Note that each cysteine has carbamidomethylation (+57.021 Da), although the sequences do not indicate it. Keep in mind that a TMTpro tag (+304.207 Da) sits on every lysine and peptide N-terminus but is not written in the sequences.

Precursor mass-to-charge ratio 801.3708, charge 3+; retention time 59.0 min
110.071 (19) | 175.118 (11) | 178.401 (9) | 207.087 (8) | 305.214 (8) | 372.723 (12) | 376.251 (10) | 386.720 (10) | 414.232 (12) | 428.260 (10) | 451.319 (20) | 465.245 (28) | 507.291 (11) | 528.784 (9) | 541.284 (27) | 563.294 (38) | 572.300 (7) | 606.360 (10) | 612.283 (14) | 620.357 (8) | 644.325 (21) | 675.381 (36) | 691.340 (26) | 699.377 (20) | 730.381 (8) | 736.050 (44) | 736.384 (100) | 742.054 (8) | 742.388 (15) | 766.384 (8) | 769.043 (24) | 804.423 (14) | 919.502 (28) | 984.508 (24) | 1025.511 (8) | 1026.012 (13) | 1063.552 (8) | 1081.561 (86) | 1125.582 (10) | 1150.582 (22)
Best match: AMVS(+79.97)PFHS(+79.97)PPSTPSSPGVR (prob. 99%)
PTMs: phosphorylation on S4 and phosphorylation on S8 | Elemental formula: C93[13C]7H159N25[15N]2O35P2S | Precursor error: +1.8 ppm | Matched intensity: 48% | Bond coverage: 8 of 18 | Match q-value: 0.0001 | Taxon: Homo sapiens | Precursor neutral mass: 2401.091 Da | Residues the ladder does not order: S4-S8, P10-T12, P13-S15, P16-V18
Marked peaks:
110.071 (19) (immonium H) | 175.118 (11) (y1) | 178.401 (9) (unassigned) | 207.087 (8) (unassigned) | 305.214 (8) (intact tag) | 372.723 (12) (unassigned) | 376.251 (10) (b1) | 386.720 (10) (unassigned) | 414.232 (12) (unassigned) | 428.260 (10) (y4) | 451.319 (20) (unassigned) | 465.245 (28) (unassigned) | 507.291 (11) (b2) | 528.784 (9) (b7-H3PO4++) | 541.284 (27) (y11++) | 563.294 (38) (unassigned) | 572.300 (7) (unassigned) | 606.360 (10) (b3) | 612.283 (14) (b8-H3PO4++) | 620.357 (8) (unassigned) | 644.325 (21) (y13-H3PO4++) | 675.381 (36) (b4-H3PO4) | 691.340 (26) (unassigned) | 699.377 (20) (y7) | 730.381 (8) (unassigned) | 736.050 (44) (unassigned) | 736.384 (100) (unassigned) | 742.054 (8) (unassigned) | 742.388 (15) (unassigned) | 766.384 (8) (y15-H3PO4++) | 769.043 (24) (unassigned) | 804.423 (14) (unassigned) | 919.502 (28) (b6-H3PO4) | 984.508 (24) (y10) | 1025.511 (8) (unassigned) | 1026.012 (13) (unassigned) | 1063.552 (8) (y11-H2O) | 1081.561 (86) (y11) | 1125.582 (10) (unassigned) | 1150.582 (22) (y12-H3PO4)

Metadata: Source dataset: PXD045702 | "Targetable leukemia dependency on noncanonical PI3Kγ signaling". The sample comes from Homo sapiens. Sample details: extract: phosphopeptide enrichment (Fe-NTA). Enzymatic digestion was performed using trypsin. Recorded with HCD fragmentation (instrument: Orbitrap Fusion Lumos).